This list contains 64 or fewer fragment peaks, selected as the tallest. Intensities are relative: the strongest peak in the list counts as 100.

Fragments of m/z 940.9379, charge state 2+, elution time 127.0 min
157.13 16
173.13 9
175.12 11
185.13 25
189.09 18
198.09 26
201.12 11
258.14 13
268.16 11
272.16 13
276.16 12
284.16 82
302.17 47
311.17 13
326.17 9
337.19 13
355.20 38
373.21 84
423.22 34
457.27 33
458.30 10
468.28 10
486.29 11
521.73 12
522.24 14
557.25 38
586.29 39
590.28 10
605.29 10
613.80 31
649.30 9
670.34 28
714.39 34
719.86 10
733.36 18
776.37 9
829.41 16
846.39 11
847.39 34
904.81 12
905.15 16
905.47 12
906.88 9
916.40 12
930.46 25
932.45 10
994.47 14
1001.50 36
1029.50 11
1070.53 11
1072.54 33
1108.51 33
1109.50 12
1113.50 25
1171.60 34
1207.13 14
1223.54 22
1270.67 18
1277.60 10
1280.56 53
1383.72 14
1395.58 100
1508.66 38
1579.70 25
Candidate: TSIAIDGDNFNFYFEK (confident)
Modifications: none | Precursor mass error: -0.8 ppm | Matched intensity: 55% | Bonds covered: 13 of 15 | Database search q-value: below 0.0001 | Source protein: Glucan-binding YG repeat protein (ABID13_002358, A0ABV2FXF9) | Residues: 415-430 | Protein's organism: Enterocloster citroniae
Explained peaks: {"276.16": "y2", "423.22": "y3", "586.29": "y4", "733.36": "y5", "847.39": "y6", "994.47": "y7", "1108.51": "y8", "1223.54": "y9", "1280.56": "y10", "1395.58": "y11", "1508.66": "y12", "1579.70": "y13", "189.09": "b2", "302.17": "b3", "373.21": "b4", "486.29": "b5", "258.14": "y2-H2O", "284.16": "b3-H2O", "355.20": "b4-H2O", "468.28": "b5-H2O", "458.30": "a5", "157.13": "internal IA-CO", "173.13": "internal SI-CO", "185.13": "internal IA", "201.12": "internal SI", "272.16": "internal SIA"}

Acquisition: Anaerobic cultures treated 4 h with 50 µM urolithin M6 or DMSO; cells pelleted, PBS-washed, sonicated in Tris/NaCl lysis buffer with protease inhibitors; soluble proteins analysed by untargeted LC-MS/MS on an Orbitrap Fusion. Recorded for this sample: material: cell lysate; treatment: vehicle (DMSO); time: 4 h. Enzyme used for proteolysis: trypsin. The mass spectrometer used for acquisition was Orbitrap Fusion.